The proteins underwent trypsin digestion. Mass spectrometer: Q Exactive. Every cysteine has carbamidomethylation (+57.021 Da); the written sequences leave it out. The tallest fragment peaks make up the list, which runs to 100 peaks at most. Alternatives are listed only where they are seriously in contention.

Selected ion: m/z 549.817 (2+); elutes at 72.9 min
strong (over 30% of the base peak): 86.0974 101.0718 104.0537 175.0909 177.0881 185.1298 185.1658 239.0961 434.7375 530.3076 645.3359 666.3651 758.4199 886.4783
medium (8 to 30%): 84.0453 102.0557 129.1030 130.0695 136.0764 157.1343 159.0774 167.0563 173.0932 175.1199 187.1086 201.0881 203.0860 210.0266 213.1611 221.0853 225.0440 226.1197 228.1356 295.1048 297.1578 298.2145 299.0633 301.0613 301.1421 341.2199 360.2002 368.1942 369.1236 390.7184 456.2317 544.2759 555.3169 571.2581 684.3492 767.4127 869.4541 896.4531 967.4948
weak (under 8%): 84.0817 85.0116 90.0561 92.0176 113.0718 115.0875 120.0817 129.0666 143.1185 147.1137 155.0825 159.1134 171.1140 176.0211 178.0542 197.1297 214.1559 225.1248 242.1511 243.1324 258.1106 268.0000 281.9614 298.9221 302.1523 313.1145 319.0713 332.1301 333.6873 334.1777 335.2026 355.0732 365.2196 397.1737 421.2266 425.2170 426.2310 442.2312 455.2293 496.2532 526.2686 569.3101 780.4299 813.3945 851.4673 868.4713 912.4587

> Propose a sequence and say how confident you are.
1. LVQLDGLGQR 99%

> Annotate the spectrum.
Imm-L/I at 86.10, a2 at 185.17, y8 at 886.48, Imm-Q at 101.07, y8-H2O²⁺ at 434.74, y7 at 758.42, y6 at 645.34, y5 at 530.31, b2 at 213.16, Imm-Q-NH3 at 84.05, y3 at 360.20, y1 at 175.12, b3 at 341.22, y8-NH3 at 869.45, int GLG at 228.14, y8-H2O at 868.47
Probably mixed in: MAETPGFFAK (2+), giving y1 at 147.11, b2 at 203.09, b3 at 332.13, y3 at 365.22, y5 at 569.31, y6 at 666.37, y7 at 767.41, y8 at 896.45, y9 at 967.49